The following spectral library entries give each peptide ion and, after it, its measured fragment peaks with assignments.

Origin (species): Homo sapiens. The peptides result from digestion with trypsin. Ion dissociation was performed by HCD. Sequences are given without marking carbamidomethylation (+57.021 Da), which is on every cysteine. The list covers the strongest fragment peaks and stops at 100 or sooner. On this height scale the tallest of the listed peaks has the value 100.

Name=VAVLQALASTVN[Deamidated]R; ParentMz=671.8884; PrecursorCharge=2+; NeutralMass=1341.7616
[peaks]
866.422:100
832.452:57 y8
960.510:55 y9
136.076:45
761.414:37 y7
979.505:36
595.268:35
648.331:34 y6
346.176:30
1073.595:28 y10
270.181:27 b3
779.389:27
171.113:24 b2
708.353:24
577.293:19 y5
249.160:17
175.119:15 y1
364.185:13
868.414:13
1142.567:13
242.149:12
943.488:12 y9-NH3
120.081:11
1229.601:10
201.124:9
185.165:9
169.086:8
232.191:8
653.352:7
225.160:7
143.118:6 a2
341.218:6 VLQ internal
490.260:6 y4
313.187:6 LQA internal
781.409:6
412.255:6 AVLQ internal
213.160:5
173.129:5
1172.663:5 y11
123.081:5
582.359:5 b6
486.234:5
129.102:5
471.754:5 y9-H2O 2+
284.197:4 AVL internal
277.155:4
147.113:4
227.175:4
869.500:4
617.329:4
183.149:4
978.501:4
199.180:4
449.275:4
251.103:4
287.106:4
223.108:2
311.176:2
323.172:2
295.144:2
183.113:2
799.443:2
355.272:2
721.424:2
389.215:2 y3
228.135:2
141.102:2
244.166:2
607.843:2
407.209:2
662.376:2
296.197:2
848.414:2
596.376:2
341.181:2
290.146:2 y2
504.246:2
305.136:2
536.315:2
565.819:2
872.504:2
1109.596:2
635.338:2
830.503:2
254.149:2
169.134:2
532.288:2
299.174:2
268.166:2
483.292:2
538.246:2
355.233:2
968.582:2
894.521:2
472.249:2 y4-H2O
185.128:2
717.415:2
272.172:2
137.096:2
942.515:2
END
P(correct): 99%